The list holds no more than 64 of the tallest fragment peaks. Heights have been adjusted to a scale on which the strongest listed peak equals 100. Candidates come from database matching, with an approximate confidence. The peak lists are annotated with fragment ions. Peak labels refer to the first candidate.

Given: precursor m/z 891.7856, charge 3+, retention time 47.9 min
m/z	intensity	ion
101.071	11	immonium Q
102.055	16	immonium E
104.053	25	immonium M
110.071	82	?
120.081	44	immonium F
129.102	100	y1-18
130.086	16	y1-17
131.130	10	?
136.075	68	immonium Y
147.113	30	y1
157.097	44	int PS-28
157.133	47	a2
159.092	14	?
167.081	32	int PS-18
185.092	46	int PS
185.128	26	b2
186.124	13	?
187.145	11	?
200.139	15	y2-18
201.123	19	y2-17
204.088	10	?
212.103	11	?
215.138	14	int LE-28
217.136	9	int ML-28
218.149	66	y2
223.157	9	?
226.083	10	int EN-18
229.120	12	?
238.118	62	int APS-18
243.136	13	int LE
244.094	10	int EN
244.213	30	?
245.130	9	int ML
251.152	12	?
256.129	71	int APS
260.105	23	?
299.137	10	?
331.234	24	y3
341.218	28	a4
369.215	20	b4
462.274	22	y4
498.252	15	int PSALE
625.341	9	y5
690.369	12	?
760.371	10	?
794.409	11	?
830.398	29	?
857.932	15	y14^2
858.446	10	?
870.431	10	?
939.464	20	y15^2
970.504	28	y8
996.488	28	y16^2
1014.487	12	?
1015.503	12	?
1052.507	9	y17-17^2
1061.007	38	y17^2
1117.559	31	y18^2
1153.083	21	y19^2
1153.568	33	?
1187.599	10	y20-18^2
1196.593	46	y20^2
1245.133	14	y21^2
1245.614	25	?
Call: LAPSALENYQTMLRDPTFYMIAK (secure)
Mods: none | Formula: C121H189N29O35S2 | Explained intensity: 74% | Backbone bonds with an ion: 14 of 22 | Protein: Allergen Cr-PI (LOC103514781, A0A1S4EI64) | Protein's organism: Diaphorina citri | Residues whose order the peaks leave open: L1-A2, Q10-D15, P16-F18

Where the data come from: Organism(s): Diaphorina citri. Peptides extracted with phenol, chloroform/methanol or TCA/acetone methods, separated by centrifugal ultrafiltration, desalted, and analysed by high-resolution LC-MS/MS on an Orbitrap Fusion Lumos. Take into account that no protease digestion was applied to these peptides. The instrument in this experiment was Orbitrap Fusion Lumos.